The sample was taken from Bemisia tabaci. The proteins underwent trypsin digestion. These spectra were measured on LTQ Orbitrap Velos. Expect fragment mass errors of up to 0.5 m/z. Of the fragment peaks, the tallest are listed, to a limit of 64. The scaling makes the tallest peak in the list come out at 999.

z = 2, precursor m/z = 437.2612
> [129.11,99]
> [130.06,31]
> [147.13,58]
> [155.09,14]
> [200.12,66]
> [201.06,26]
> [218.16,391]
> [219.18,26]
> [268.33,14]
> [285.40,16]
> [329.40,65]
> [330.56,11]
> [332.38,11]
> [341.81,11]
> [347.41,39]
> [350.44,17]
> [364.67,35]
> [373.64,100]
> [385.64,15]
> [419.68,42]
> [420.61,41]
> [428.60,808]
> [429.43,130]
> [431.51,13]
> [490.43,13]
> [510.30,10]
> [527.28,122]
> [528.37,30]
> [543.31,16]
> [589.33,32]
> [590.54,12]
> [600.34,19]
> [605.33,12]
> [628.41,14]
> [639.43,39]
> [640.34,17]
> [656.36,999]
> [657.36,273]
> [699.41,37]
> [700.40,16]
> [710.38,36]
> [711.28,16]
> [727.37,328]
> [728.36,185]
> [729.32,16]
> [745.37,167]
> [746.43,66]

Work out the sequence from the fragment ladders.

Precursor record: m/z 437.2612 | charge 2+ | neutral mass 872.508 Da.

From a start of water plus a proton (19.018), the y ions read from the C-terminal end:
y1 147.13: +128.11 = K/Q
y2 218.16: +71.03 = A
y ion 589.33: +371.17 = residues not identified by this step
y ion 745.37: +156.04 = R
From the last y ion to the whole peptide (MH+): 128.15 = K/Q

The b ladder begins at 1.007 (a proton) and is read from the N-terminus:
b ion 527.28: +526.27 = residues not identified by this step
b ion 656.36: +129.08 = E
b ion 727.37: +71.01 = A
From the last b ion to the whole peptide (MH+, less water): 128.13 = K/Q

The complement of y 589.33 lies 242.09 from b 527.28: tentatively E + L/I, or K/Q + N, order unknown

What the steps support is (K/Q)R{242.09}EA(K/Q); they leave the rest open.

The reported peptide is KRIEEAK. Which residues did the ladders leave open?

Gap 242.09 -> IE (242.127)
Peptide mass: 872.508 Da (calculated).

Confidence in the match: 98%
Peak identities: y(1)-H2O 129.11, y(1) 147.13, y(2)-H2O 200.12, y(2) 218.16, y(6)^2 373.64, parent-H2O^2 428.60, b(4) 527.28, b(4) M+1 528.37, y(5) 589.33, b(5)-NH3 639.43, b(5)-NH3 M+1 640.34, b(5) 656.36, b(5) M+1 657.36, a(6) 699.41, b(6)-NH3 710.38, b(6)-NH3 M+1 711.28, b(6) 727.37, y(6) 745.37, y(6) M+1 746.43